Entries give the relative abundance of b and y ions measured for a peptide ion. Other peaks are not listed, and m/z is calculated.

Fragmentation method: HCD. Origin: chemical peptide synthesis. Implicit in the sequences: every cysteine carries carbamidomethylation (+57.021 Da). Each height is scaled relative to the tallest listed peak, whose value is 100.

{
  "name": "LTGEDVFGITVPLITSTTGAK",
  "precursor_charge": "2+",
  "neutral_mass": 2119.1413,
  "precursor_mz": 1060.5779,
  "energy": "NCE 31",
  "peaks": [[147.11,3,"y1"],[215.14,10,"b2"],[272.16,4,"b3"],[275.17,4,"y3"],[376.22,8,"y4"],[477.27,8,"y5"],[516.23,15,"b5"],[564.30,13,"y6"],[615.30,12,"b6"],[665.35,25,"y7"],[762.37,5,"b7"],[778.43,10,"y8"],[819.39,8,"b8"],[860.48,2,"y17++"],[891.51,3,"y9"],[932.47,5,"b9"],[988.57,100,"y10"],[1087.64,19,"y11"],[1188.68,53,"y12"],[1301.77,9,"y13"],[1358.79,40,"y14"],[1505.86,29,"y15"],[1604.93,3,"y16"]]
}

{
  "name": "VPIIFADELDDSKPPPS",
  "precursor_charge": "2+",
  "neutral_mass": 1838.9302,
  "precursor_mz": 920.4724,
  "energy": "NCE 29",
  "peaks": [[197.13,19,"b2"],[203.10,9,"y2"],[300.16,25,"y3"],[310.21,28,"b3"],[397.21,100,"y4"],[423.30,20,"b4"],[525.30,3,"y5"],[570.36,8,"b5"],[612.34,7,"y6"],[641.40,6,"b6"],[727.36,4,"y7"],[756.43,5,"b7"],[770.90,1,"b14++"],[842.39,6,"y8"],[870.94,5,"y16++"],[885.47,6,"b8"],[955.47,5,"y9"],[998.56,3,"b9"],[1084.52,3,"y10"],[1113.58,3,"b10"],[1199.54,7,"y11"],[1228.61,3,"b11"],[1270.58,10,"y12"],[1315.64,2,"b12"],[1417.65,14,"y13"],[1443.74,5,"b13"],[1530.73,6,"y14"],[1540.79,2,"b14"],[1643.82,2,"y15"]]
}

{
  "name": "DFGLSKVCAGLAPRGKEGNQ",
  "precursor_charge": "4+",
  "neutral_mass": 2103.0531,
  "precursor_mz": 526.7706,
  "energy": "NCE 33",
  "peaks": [[147.08,37,"y1"],[261.12,2,"y2"],[263.10,19,"b2"],[320.12,13,"b3"],[443.23,2,"y8++"],[478.75,4,"y9++"],[486.25,2,"y14+++"],[528.95,13,"y15+++"],[535.29,3,"y10++"],[553.30,2,"b16+++"],[557.96,40,"y16+++"],[563.80,10,"y11++"],[595.65,9,"y17+++"],[596.31,7,"b17+++"],[599.32,15,"y12++"],[614.66,100,"y18+++"],[615.32,42,"b18+++"],[663.68,1,"y19+++"],[679.34,39,"y13++"],[728.87,36,"y14++"],[792.92,6,"y15++"],[836.43,11,"y16++"],[885.45,6,"y8"],[956.49,3,"y9"],[1126.60,3,"y11"],[1197.63,2,"y12"]]
}